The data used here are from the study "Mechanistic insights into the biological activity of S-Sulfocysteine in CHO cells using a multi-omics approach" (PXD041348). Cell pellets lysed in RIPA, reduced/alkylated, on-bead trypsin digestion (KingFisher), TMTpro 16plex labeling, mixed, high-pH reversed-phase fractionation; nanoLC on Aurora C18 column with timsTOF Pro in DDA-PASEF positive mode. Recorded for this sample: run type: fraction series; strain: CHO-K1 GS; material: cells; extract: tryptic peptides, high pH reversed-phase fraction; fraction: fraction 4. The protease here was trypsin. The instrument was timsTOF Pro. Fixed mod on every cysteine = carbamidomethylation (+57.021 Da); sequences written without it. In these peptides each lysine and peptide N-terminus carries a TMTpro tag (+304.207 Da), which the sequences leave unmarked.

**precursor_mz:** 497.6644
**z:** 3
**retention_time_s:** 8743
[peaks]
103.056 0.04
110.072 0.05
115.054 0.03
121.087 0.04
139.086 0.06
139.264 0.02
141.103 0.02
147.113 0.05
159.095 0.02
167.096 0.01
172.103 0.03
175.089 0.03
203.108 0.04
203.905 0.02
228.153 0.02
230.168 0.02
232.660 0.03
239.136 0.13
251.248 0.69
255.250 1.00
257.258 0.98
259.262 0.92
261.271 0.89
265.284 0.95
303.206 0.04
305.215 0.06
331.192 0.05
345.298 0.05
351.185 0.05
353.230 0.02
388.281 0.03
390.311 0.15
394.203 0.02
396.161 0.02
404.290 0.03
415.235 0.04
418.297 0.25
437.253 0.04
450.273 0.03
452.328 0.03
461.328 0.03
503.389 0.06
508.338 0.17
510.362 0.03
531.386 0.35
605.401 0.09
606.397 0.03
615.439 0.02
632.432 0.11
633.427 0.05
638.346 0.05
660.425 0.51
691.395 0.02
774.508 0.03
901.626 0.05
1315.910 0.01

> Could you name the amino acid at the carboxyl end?
K, lysine.

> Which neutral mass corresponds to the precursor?
1489.971 Da = 3 × (m/z − 1.00728).

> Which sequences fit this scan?
LLELLPGK (probable, 90%)

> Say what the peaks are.
y_3++ 303.206, whole tag 305.215, a_1 390.311, b_1 418.297, a_2 503.389, y_2 508.338, b_2 531.386, y_3 605.401, a_3 632.432, b_3 660.425

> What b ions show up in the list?
b1, b2 and b3.

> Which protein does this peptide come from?
Cleavage and polyadenylation specificity factor subunit 7 (Cpsf7, A0A8C2QM20), residues 141 to 148; it is shared, with other genes numbering 1.

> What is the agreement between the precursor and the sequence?
The mass error is -1.0 ppm, as the calculated m/z is 497.6649.